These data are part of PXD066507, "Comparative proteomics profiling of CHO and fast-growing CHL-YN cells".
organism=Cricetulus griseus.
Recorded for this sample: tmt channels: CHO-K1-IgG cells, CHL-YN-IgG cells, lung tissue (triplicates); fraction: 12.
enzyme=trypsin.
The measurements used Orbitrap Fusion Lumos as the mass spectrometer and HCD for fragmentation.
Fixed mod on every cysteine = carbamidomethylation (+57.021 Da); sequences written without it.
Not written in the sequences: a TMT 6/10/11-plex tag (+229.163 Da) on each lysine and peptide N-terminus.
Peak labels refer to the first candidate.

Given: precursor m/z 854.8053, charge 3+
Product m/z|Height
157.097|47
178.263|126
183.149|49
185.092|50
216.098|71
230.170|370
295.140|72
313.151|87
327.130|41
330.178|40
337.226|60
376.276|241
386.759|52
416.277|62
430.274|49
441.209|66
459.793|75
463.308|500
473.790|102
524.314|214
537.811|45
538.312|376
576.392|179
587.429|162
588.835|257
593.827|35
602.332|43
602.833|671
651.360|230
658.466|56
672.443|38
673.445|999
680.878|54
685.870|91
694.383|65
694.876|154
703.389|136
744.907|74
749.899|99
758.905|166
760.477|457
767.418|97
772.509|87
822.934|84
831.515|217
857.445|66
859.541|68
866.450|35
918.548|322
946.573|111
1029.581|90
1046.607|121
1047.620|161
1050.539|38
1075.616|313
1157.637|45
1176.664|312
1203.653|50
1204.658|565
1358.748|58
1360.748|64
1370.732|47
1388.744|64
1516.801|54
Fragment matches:
y1	376.276
y2	463.308
y3	576.392
y4	673.445
y4²⁺	337.226
y5	760.477
y6	831.515
y7	918.548
y8	1046.607
y11	1358.748
b1	587.429
b2	658.466
b3	772.509
b3²⁺	386.759
b4	859.541
b4²⁺	430.274
b5	946.573
b5²⁺	473.790
b6	1075.616
b6²⁺	538.312
b7	1204.658
b7²⁺	602.833
b8²⁺	651.360
b9	1388.744
b9²⁺	694.876
b10	1516.801
b10²⁺	758.905
b11²⁺	822.934
b12²⁺	866.450
y8-NH3	1029.581
y9-NH3	1157.637
b7-H2O²⁺	593.827
b9-H2O	1370.732
b9-H2O²⁺	685.870
b10-H2O²⁺	749.899
b12-H2O²⁺	857.445
a6	1047.620
a7	1176.664
a9	1360.748
PS-CO internal	157.097
PS internal	185.092
SQ internal	216.098
PSQ-H2O internal	295.140
PSQ internal	313.151
PSQQ internal	441.209
intact tag	230.170
Possible peptides:
* KANSSEEPSQQSASPLSK	very high, 99%
Molecular formula: C100[13C]12H187N26[15N]3O38
Precursor error: +1.4 ppm
Intensity explained: 85%
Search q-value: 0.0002
From protein: PDZ and LIM domain 5 (Pdlim5, A0A8C2N3Z8)
Organism: Cricetulus griseus
Order not fixed by the main ion series: none